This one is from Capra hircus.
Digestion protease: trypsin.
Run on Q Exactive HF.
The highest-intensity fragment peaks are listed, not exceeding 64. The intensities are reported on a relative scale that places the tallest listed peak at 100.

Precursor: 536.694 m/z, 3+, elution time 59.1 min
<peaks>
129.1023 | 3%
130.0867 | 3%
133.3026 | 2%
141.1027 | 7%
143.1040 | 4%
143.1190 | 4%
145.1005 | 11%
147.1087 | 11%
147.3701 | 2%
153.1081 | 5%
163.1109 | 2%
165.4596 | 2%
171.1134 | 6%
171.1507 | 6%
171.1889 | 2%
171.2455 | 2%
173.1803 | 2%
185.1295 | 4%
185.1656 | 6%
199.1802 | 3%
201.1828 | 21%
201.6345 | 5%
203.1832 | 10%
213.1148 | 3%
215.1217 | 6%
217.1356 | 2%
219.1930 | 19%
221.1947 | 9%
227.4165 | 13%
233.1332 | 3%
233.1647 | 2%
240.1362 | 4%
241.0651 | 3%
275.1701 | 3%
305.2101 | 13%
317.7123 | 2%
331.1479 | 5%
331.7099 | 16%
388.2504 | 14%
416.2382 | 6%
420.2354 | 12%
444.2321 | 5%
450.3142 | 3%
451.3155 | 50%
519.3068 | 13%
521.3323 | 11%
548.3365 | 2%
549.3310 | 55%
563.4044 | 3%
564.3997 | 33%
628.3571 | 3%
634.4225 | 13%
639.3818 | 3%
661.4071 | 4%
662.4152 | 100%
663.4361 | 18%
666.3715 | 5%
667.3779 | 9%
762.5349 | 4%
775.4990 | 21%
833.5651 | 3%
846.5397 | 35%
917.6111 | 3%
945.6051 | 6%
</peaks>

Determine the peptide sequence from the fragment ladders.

Precursor at m/z 536.694 and 3+, hence neutral mass 1607.060 Da.

Reading the y ions from the C-terminus, with water plus a proton (19.018) as the start:
y1 451.3155: +432.2977 = K(+304.21)
y2 564.3997: +113.0842 = L/I
y4 762.5349: +198.1352 = a mass that would fit V + V
y5 833.5651: +71.0302 = A
From the final y ion to the whole peptide (MH+): 774.50 = an unread stretch

For the b series, read from the N-terminus and start from a proton (1.007):
b2 549.3310: +548.3237 = a gap that may be F + P, or L/I + M, after taking off the terminal +304.21 (this step gives no order)
b3 662.4152: +113.0842 = L/I
b4 775.4990: +113.0838 = L/I
b5 846.5397: +71.0407 = A
b6 945.6051: +99.0654 = V
Delta mass, final b ion to full peptide (MH+ minus water): 644.45 = an unread stretch

Across the two ladders, b 945.6051 to the complement of y 564.3997: 99.07 = V

Result: (548.3237 Da)LLAVVLK[iTRAQ8plex], incomplete where a mass is shown. Mass does not tell L from I, so L stands for either.

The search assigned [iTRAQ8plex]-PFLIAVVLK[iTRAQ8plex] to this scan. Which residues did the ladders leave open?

[iTRAQ8plex]-PF weighs 548.327, for the gap of 548.3237.
Peptide mass: 1607.064 Da (calculated).

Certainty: 99%
Peaks accounted for:
143.12 → internal AV-CO
171.11 → internal AV
185.13 → internal IA
305.21 → tag ion
451.32 → y(1)
521.33 → a(2)
549.33 → b(2)
564.40 → y(2)
634.42 → a(3)
662.42 → b(3)
762.53 → y(4)
775.50 → b(4)
833.57 → y(5)
846.54 → b(5)
917.61 → a(6)
945.61 → b(6)